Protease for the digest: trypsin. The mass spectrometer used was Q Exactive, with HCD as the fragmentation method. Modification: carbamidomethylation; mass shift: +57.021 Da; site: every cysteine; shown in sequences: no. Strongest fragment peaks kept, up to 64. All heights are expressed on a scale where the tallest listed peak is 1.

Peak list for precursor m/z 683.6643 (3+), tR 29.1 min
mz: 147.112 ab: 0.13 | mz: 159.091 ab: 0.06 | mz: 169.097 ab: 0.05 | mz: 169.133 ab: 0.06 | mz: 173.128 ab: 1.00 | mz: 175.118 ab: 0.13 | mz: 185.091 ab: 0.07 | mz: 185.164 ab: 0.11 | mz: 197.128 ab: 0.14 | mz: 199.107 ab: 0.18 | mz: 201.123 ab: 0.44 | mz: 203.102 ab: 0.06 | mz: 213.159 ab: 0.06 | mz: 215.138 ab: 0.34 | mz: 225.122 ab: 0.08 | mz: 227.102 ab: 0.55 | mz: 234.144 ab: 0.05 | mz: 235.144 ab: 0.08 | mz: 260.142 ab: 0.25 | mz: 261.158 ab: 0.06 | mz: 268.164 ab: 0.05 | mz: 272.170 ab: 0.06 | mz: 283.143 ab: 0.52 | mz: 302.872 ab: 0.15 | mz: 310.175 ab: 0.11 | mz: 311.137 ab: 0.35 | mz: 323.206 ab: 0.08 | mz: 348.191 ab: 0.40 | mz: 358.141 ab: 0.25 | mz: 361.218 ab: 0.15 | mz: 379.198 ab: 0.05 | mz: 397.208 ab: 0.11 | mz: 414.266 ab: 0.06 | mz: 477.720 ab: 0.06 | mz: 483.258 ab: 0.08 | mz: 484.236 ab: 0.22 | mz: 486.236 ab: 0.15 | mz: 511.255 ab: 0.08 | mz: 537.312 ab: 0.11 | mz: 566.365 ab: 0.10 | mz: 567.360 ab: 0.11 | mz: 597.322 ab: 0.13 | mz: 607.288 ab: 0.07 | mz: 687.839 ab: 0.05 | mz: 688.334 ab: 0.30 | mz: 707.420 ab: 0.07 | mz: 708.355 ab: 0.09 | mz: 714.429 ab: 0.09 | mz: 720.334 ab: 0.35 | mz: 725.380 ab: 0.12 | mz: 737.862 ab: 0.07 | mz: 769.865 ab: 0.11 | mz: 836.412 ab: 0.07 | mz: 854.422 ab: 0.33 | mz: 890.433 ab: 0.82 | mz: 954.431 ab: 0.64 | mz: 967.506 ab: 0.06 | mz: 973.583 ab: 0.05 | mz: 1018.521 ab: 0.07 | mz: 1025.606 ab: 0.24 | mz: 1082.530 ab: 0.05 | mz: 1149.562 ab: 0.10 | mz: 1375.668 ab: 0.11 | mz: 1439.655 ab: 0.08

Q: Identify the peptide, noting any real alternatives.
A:
#1 SIFYVPEMKPSM(ox)FDVSR (99%)

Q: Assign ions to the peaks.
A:
  175.118 y1
  361.218 y3
  954.431 y8
  477.720 y8++
  1082.530 y9
  607.288 y10++
  1439.655 y12
  720.334 y12++
  769.865 y13++
  201.123 b2
  348.191 b3
  511.255 b4
  836.412 b7
  890.433 y8-CH4SO
  1149.562 y10-CH4SO
  1375.668 y12-CH4SO
  688.334 y12-CH4SO++
  173.128 a2
  483.258 a4
  358.141 internal PEM
  486.236 internal PEMK

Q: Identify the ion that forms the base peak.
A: m/z 173.128 is labelled a2, which refers to the first 2 residues (SI), charge 1+, minus CO.

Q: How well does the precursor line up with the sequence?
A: -1.8 ppm, based on a calculated m/z of 683.6655.